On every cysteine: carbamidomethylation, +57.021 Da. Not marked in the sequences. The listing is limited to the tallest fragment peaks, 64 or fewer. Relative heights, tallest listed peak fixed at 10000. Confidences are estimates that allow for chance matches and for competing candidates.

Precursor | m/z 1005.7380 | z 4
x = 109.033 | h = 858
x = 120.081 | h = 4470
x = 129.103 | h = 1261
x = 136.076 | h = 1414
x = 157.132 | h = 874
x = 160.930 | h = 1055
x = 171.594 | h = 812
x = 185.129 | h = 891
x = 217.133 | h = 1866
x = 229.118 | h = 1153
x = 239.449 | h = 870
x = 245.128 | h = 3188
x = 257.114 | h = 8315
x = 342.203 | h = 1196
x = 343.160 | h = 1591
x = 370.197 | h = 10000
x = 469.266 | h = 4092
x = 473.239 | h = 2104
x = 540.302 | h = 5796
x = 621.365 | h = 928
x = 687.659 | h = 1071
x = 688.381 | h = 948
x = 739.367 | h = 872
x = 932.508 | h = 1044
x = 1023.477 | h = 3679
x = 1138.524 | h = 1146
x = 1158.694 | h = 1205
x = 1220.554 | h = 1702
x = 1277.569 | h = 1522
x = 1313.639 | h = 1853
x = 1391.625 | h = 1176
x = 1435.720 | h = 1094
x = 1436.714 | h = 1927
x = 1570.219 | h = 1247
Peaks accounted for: 370.197 is b3; 257.114 is b2; 540.302 is b5; 120.081 is immonium F; 469.266 is b4; 1023.477 is y17++; 245.128 is PF internal; 473.239 is DPFI internal; 217.133 is PF-CO internal; 1313.639 is y12; 343.160 is IND internal; 136.076 is immonium Y; 129.103 is y1-H2O; 342.203 is a3; 229.118 is a2; 1138.524 is y19++; 688.381 is y6; 185.129 is AI internal; 157.132 is AI-CO internal
Candidate: [Acetyl]-VDIVAINDPFIDLNYMVYMFQYDSTHGKFHGTVK (about even, 40%); something unlisted (about even, 60%)
Precursor neutral mass: 4018.923 Da

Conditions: The sample under study is from Homo sapiens. Proteins were digested with trypsin. MS used: Q Exactive HF.